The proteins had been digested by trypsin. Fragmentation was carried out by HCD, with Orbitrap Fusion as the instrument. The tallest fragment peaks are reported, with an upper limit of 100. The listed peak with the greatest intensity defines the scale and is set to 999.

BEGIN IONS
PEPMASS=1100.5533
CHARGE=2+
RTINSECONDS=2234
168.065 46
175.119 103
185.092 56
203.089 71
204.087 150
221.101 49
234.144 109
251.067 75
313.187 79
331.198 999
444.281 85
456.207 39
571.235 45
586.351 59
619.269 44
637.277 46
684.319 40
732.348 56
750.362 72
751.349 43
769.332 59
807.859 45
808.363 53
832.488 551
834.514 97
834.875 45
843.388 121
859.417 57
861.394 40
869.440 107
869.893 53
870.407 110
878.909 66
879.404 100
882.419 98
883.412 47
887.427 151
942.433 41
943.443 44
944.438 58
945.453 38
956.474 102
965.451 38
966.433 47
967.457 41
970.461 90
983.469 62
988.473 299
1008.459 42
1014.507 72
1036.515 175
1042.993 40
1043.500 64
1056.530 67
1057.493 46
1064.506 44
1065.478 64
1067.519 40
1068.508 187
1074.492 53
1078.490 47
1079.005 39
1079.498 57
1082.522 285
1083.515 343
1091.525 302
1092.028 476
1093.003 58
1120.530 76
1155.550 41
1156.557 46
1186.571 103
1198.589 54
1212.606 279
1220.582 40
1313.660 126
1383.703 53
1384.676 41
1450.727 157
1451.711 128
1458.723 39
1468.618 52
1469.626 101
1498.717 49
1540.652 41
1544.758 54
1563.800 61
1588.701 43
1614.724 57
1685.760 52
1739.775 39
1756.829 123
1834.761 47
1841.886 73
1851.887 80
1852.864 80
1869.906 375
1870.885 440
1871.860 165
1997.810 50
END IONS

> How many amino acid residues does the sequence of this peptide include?
21 residues long.

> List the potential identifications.
SPSTTYLHTPTPSEDAAIPSK, probability 90%

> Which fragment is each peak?
y3 (331.198); parent-NH3++ (1092.028); b18 (1869.906); parent-H2O++ (1091.525); b9 (988.473); y12 (1212.606); y14 (1450.727); b8 (887.427); y13 (1313.660); b16++ (843.388); y2 (234.144); b11 (1186.571); y18-NH3++ (956.474); b17++ iso1 (879.404); b9-H2O (970.461); y4 (444.281); b18-H2O (1851.887); y3-H2O (313.187); a18 (1841.886); y10 (1014.507); b7 (750.362); b17++ (878.909); y15 (1563.800); y6 (586.351); b15 (1614.724); b7-H2O (732.348); b2 (185.092); b15++ iso1 (808.363); b17-H2O++ (869.893); b16 (1685.760); b6 (637.277); b15++ (807.859); internal-PSEDAA (571.235); b6-H2O (619.269); b10-H2O (1067.519); b5-H2O (456.207)

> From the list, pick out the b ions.
b2, b6, b7, b8, b9, b11, b15, b16, b17 and b18.

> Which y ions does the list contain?
y2, y3, y4, y6, y10, y12, y13, y14 and y15.

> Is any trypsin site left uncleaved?
There are none.